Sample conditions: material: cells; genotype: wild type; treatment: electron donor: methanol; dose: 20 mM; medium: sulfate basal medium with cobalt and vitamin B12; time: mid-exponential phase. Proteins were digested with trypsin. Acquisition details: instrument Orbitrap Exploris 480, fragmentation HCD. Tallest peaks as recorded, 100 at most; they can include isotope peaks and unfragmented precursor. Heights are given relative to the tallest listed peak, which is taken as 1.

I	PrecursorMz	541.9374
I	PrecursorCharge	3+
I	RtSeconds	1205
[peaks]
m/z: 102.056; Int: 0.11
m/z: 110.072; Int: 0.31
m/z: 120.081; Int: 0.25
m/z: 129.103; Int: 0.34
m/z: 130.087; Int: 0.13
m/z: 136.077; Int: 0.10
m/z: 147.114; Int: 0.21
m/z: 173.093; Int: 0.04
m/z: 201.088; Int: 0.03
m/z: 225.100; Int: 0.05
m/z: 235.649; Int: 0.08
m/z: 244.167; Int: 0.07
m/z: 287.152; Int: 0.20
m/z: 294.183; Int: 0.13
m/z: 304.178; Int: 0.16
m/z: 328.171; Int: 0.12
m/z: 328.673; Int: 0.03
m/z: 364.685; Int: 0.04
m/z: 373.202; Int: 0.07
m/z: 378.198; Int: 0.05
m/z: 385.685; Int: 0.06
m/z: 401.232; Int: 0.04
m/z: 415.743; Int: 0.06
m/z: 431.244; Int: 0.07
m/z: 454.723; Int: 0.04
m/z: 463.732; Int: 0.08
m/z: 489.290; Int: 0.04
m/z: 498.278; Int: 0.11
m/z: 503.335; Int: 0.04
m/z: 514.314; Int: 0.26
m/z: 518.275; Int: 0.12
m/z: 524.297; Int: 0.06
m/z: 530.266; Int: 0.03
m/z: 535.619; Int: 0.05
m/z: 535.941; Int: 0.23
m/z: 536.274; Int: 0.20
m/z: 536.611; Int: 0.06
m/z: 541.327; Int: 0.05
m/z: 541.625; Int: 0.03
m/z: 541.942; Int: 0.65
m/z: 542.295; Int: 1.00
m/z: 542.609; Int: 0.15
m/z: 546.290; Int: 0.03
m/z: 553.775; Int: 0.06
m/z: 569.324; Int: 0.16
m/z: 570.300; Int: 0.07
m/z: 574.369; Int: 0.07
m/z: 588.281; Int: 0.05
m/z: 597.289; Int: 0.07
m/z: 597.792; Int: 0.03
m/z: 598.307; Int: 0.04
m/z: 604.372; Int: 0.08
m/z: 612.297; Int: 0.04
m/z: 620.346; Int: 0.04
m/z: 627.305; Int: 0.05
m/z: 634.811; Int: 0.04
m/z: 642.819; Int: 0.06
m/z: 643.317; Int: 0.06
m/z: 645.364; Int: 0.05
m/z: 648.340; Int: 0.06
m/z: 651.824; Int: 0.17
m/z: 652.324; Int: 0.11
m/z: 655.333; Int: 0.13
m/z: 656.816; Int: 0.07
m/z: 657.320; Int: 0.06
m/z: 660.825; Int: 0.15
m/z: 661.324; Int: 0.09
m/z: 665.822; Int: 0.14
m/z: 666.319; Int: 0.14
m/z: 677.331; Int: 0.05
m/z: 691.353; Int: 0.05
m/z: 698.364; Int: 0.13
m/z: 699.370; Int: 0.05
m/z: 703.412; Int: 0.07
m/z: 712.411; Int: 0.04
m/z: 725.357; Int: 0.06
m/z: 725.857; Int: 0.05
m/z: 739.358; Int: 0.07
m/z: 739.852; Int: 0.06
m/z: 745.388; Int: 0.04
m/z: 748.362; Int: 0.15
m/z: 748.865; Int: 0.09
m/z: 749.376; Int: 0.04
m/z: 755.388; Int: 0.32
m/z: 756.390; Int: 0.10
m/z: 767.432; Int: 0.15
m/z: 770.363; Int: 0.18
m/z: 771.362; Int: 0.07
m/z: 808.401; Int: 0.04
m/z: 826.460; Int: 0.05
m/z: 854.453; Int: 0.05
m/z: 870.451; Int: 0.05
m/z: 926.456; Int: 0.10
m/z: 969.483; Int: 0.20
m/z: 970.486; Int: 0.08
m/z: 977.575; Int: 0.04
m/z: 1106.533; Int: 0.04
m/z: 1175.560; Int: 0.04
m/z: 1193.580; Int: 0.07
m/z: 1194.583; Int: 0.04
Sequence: FRPPAEGVDHSHFK 90%
Elemental formula: C74H106N22O20; Calculated monoisotopic mass: 1622.7954 Da; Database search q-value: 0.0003; Protein: Cation:proton antiporter (C3Y92_12770, A0A4P6HLM9); Location: 447-460; Cleavage: one end was not made by the enzyme
Fragment ions: 541.942 = p^3+; 129.103 = y1-H2O; 755.388 = b7; 110.072 = immonium H; 120.081 = immonium F; 535.941 = p-H2O^3+; 147.114 = y1; 969.483 = b9; 287.152 = b2-NH3; 536.274 = p-H2O^3+ isotope; 770.363 = y6; 651.824 = y12-H2O^2+; 569.324 = b5; 304.178 = b2; 660.825 = y12^2+; 665.822 = b12^2+; 666.319 = b12^2+ isotope; 294.183 = y2; 130.087 = y1-NH3; 698.364 = b6; 655.333 = y5; 518.275 = y4; 328.171 = y5^2+; 102.056 = immonium E; 652.324 = y12-H2O^2+ isotope; 756.390 = b7 isotope; 926.456 = y8; 661.324 = y12^2+ isotope; 463.732 = y8^2+; 970.486 = b9 isotope; 771.362 = y6 isotope; 739.358 = b13^2+; 1193.580 = b11; 656.816 = b12-H2O^2+; 597.289 = b11^2+; 431.244 = y3; 536.611 = p-H2O^3+ 2nd isotope; 657.320 = b12-H2O^2+ isotope; 385.685 = y6^2+; 553.775 = b10^2+; 588.281 = b11-H2O^2+; 699.370 = b6 isotope; 378.198 = b7^2+; 826.460 = a8; 541.327 = a5; 225.100 = internal HS; 854.453 = b8; 1194.583 = b11 isotope; 401.232 = b3; 454.723 = y8-H2O^2+; 173.093 = internal AE-CO; 612.297 = y11^2+; 1175.560 = b11-H2O; 328.673 = y5^2+ isotope; 597.792 = b11^2+ isotope; 201.088 = internal AE